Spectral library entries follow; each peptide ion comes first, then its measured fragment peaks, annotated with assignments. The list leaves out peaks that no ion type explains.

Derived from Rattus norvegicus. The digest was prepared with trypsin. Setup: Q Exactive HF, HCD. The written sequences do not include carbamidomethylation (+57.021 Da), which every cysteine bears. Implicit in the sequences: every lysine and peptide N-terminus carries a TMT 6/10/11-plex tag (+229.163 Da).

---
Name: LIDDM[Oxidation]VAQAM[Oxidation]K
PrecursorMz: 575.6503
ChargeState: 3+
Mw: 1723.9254
mz: [101.071, 104.053, 230.171, 343.254, 376.276, 456.340, 459.315, 523.312, 530.351, 594.349, 658.410, 686.395, 722.409, 729.450, 769.429, 833.430, 932.498]
h: [19.4, 15.6, 68.9, 13.7, 100.0, 19.1, 25.1, 21.4, 39.2, 39.9, 31.4, 71.8, 23.4, 13.9, 15.8, 81.5, 12.6]
annotation: ["immonium Q", "immonium M", "cleaved tag", "b1", "y1", "b2", "y2-CH4SO", "y2", "y3-CH4SO", "y3", "y4-CH4SO", "b4", "y4", "y5-CH4SO", "b5-CH4SO", "b5", "b6"]
ID confidence: firm, 99%

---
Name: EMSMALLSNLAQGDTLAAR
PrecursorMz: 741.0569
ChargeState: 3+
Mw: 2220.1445
mz: [175.119, 202.083, 230.171, 315.168, 317.194, 531.326, 646.354, 703.375, 708.327, 779.365, 814.412, 831.434, 892.449, 902.470, 1005.535, 1015.557, 1129.602, 1206.618, 1216.630]
h: [15.9, 11.2, 14.5, 13.1, 12.9, 26.4, 10.0, 53.2, 26.6, 94.9, 11.1, 52.0, 100.0, 83.3, 21.3, 12.2, 11.6, 29.4, 18.3]
annotation: ["y1", "SN internal", "cleaved tag", "y6-NH3^2", "y3", "y5", "y6", "y7", "b4", "b5", "y8-NH3", "y8", "b6", "y9", "b7", "y10", "y11", "b9", "y12"]
ID confidence: firm, 99%

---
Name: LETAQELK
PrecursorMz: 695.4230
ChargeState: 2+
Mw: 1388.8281
mz: [230.171, 315.260, 343.256, 376.276, 472.297, 489.361, 573.348, 618.400, 644.382, 686.415, 746.467, 772.443, 817.497, 884.467, 901.490, 918.546, 1014.560, 1047.595]
h: [100.0, 15.3, 32.1, 54.9, 31.5, 31.2, 14.9, 14.6, 10.5, 25.8, 10.8, 14.2, 16.4, 15.8, 21.5, 24.0, 15.1, 27.0]
annotation: ["cleaved tag", "a1", "b1", "y1", "b2", "y2", "b3", "y3", "b4", "precursor-H2O^2", "y4", "b5", "y5", "b6-NH3", "b6", "y6", "b7", "y7"]
ID confidence: firm, 99%

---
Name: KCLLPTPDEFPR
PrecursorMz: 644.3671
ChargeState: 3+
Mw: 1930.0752
mz: [120.081, 175.118, 230.171, 255.143, 419.238, 430.776, 487.318, 548.281, 756.921, 760.351, 958.469]
h: [100.0, 26.8, 96.1, 15.8, 21.1, 52.9, 51.3, 41.3, 15.2, 18.9, 75.7]
annotation: ["immonium F", "y1", "cleaved tag", "y2-NH3", "y3", "b3^2", "b4^2", "y4", "b9^2", "y6", "y8"]
ID confidence: firm, 99%